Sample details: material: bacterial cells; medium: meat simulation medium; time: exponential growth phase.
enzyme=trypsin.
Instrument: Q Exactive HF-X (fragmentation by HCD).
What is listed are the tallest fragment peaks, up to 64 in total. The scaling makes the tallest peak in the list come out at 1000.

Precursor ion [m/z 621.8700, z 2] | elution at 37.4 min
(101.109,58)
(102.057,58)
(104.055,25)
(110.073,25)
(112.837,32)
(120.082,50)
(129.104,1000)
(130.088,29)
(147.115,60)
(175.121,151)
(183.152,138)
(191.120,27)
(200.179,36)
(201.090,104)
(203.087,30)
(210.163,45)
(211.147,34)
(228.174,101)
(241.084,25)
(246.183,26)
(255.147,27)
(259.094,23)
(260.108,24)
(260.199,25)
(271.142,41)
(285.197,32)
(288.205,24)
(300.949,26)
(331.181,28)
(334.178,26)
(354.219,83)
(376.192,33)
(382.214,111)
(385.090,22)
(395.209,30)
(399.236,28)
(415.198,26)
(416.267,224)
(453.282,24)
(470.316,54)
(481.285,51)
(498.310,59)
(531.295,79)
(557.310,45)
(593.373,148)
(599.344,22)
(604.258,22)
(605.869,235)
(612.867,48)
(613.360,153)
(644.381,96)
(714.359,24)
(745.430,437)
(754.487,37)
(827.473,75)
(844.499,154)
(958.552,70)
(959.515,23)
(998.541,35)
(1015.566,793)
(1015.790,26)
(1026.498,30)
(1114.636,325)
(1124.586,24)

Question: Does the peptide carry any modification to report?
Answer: No.

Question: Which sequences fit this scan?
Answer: KVGNVTLDQIR
Certainty: almost certain, 99%

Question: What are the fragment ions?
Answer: 175.121: y1, 288.205: y2, 416.267: y3, 531.295: y4, 644.381: y5, 745.430: y6, 844.499: y7, 958.552: y8, 1015.566: y9, 1114.636: y10, 228.174: b2, 285.197: b3, 399.236: b4, 498.310: b5, 827.473: b8, 998.541: y9-NH3, 210.163: b2-H2O, 211.147: b2-NH3, 382.214: b4-NH3, 481.285: b5-NH3, 101.109: a1, 200.179: a2, 470.316: a5, 612.867: precursor-H2O++, 613.360: precursor-NH3++, 271.142: VGN internal

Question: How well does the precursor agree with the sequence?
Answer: The error is +13.1 ppm relative to the theoretical m/z of 621.8619.

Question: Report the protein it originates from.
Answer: Large ribosomal subunit protein uL11 (rplK, A0AB35G1E5, Leuconostoc gelidum), residues 94 to 104 (not unique: other genes encoding it, 1).